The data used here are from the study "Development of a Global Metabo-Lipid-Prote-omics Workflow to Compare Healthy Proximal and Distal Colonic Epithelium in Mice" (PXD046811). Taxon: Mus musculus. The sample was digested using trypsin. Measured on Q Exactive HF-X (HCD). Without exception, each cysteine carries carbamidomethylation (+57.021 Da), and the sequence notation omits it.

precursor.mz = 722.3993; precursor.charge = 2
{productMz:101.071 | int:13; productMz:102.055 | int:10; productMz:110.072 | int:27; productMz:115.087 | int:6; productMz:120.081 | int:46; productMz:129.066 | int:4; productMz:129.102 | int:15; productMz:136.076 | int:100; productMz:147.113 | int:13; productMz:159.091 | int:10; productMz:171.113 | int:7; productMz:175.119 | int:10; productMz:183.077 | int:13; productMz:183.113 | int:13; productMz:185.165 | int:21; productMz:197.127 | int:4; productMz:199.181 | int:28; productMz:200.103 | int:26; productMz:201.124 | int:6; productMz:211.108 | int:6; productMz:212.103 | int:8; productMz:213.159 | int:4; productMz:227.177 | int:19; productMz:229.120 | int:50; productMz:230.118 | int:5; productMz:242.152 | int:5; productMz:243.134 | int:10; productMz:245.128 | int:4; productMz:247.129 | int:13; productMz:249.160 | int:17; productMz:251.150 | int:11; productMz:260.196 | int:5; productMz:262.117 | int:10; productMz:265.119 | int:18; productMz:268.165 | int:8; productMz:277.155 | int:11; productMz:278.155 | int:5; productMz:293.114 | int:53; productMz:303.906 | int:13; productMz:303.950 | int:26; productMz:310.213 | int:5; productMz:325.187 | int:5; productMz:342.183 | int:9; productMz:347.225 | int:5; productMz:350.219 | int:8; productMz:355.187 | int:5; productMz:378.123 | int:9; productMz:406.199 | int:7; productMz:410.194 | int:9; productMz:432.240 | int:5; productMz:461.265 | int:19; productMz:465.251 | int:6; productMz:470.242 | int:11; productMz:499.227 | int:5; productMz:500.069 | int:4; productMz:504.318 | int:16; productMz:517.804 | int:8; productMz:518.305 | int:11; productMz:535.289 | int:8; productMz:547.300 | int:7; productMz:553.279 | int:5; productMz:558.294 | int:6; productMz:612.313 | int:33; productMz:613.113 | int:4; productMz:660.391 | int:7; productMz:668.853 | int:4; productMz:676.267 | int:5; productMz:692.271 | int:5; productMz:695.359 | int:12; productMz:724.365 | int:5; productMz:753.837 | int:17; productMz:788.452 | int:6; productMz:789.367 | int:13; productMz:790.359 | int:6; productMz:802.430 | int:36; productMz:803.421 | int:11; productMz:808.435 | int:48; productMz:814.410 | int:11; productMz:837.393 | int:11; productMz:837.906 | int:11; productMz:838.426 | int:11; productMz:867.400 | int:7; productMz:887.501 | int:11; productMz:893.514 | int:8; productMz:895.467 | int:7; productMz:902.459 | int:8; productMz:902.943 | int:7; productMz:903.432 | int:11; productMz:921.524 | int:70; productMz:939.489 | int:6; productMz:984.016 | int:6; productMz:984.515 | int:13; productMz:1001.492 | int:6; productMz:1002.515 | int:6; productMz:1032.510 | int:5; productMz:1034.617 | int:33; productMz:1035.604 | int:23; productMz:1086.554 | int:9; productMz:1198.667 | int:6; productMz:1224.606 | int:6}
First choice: IHVDFPVILYEV
Est. probability: 0.99
Other contenders: none in contention
Calculated monoisotopic mass: 1442.7810 Da; Error: +2.1 ppm; Explained intensity: 38%; Backbone bonds with an ion: 9 of 11; Protein's organism: Mus musculus; Order not fixed by the main ion series: I1-H2, E11-V12
What each peak is:
m/z 136.076: immonium Y
m/z 921.524: b8
m/z 229.120: y2-H2O
m/z 808.435: b7
m/z 120.081: immonium F
m/z 1034.617: b9
m/z 612.313: b5
m/z 110.072: immonium H
m/z 461.265: b8^2+
m/z 247.129: y2
m/z 251.150: b2
m/z 102.055: immonium E
m/z 410.194: y3
m/z 350.219: b3
m/z 517.804: b9^2+
m/z 406.199: LYE internal
m/z 465.251: b4
m/z 310.213: PVI internal
m/z 499.227: HVDF internal
m/z 355.187: b6^2+